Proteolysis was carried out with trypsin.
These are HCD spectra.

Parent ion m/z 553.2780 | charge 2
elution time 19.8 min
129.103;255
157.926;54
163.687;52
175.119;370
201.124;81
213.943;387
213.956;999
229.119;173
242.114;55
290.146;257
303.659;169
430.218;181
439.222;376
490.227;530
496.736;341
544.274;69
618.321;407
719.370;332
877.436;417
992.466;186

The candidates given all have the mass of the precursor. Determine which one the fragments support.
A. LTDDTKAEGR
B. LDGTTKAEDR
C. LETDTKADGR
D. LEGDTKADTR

Which one? B, LDGTTKAEDR.

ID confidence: firm, 99%
Fragment matches: y1 at 175.119, a2 at 201.124, b2 at 229.119, y2 at 290.146, y8-H2O++ at 430.218, y8++ at 439.222, y4 at 490.227, y9++ at 496.736, precursor-H2O++ at 544.274, y5 at 618.321, y6 at 719.370, y8 at 877.436, y9 at 992.466